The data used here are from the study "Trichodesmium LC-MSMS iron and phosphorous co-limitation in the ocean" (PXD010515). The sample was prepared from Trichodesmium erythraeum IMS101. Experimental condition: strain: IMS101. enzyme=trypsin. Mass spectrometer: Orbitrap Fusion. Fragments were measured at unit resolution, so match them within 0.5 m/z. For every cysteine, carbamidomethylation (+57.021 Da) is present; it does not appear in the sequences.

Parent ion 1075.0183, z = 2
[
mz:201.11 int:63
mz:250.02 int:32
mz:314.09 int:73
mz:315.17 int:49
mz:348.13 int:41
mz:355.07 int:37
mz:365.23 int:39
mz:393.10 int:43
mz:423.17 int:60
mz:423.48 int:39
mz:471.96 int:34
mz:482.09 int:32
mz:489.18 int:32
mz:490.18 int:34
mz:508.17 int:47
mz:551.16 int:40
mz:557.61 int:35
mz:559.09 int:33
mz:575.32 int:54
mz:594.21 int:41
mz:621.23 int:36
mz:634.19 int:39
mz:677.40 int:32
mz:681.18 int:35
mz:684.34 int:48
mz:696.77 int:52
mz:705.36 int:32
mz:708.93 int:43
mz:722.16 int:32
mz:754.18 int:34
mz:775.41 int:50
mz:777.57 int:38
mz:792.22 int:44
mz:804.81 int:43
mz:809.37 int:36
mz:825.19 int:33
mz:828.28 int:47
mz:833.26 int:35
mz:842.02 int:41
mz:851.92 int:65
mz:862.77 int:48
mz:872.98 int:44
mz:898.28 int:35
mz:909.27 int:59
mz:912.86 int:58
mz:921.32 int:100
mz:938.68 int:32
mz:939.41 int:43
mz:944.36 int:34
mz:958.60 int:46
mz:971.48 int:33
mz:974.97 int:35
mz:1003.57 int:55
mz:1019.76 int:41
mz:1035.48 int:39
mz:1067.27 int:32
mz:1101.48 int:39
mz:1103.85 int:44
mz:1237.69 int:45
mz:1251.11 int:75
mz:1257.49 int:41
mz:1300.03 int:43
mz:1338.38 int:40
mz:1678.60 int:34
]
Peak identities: 423.17 y3 +YLK; 938.68 y7; 1101.48 y8 +Y; 804.81 y12 2+; 314.09 b3 +VVD
Potential peptides:
- VVDINYDQTYQQQMYLK: probable, 90%
Mods: none
Chemical formula: C96H145N23O31S
Monoisotopic mass: 2148.0198 Da
Matched intensity: 9%
Bond coverage: 5 of 16
Source protein: Glycosyl transferase, family 2 (Tery_2525, Q111U4)
Protein's organism: Trichodesmium erythraeum